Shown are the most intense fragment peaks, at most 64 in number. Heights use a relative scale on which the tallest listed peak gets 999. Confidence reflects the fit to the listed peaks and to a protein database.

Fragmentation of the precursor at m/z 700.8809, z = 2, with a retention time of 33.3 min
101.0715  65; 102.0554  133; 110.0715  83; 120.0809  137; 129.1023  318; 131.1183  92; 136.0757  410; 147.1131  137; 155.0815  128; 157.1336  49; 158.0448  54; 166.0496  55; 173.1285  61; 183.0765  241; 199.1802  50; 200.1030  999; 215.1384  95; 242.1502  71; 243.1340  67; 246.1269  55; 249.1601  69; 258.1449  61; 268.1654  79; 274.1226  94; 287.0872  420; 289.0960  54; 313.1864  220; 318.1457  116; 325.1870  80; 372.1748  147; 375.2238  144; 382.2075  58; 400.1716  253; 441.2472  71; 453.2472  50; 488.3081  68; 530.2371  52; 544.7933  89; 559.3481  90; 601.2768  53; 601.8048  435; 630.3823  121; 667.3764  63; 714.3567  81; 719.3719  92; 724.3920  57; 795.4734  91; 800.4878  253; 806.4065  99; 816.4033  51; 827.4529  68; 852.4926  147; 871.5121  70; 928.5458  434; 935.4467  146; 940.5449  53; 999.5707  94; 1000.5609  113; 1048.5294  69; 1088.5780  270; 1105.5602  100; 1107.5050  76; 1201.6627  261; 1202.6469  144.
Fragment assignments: 147.11 y1 +K, 375.22 y3 +VE, 488.31 y4 +I, 559.35 y5 +A, 630.38 y6 +A, 800.49 y8 +GL, 928.55 y10 +GA, 1088.58 y11 +C(+57.02), 544.79 y11++, 1201.66 y12 +L, 200.10 b2 +AQ, 313.19 b3 +L, 530.24 b5 +C(+57.02)G, 601.28 b6 +A, 129.10 y1-H2O, 258.14 y2-H2O, 183.08 b2-NH3, 242.15 int. AGL, 289.10 int. C(+57.02)GA, 101.07 imm(Q), 102.06 imm(E)
Proposed peptides:
* AQLC(+57.02)GAGLAAIVEK - 0.99
Molecular formula: C60H105N17O19S; Precursor mass error: -1.5 ppm; Matched intensity: 46%; Cleavages seen: 10 of 13; Protein: Hexokinase HKDC1 (HKDC1, Q2TB90); Location: 830-843; Protein's organism: Homo sapiens

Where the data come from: The sample comes from Homo sapiens. Sample conditions: run type: fraction series; strain: MHCC97H; material: cells; health: hepatocellular carcinoma; method: Q Exactive, data-dependent LC-MS/MS; fraction: fraction 6. The peptide ions were fragmented by HCD.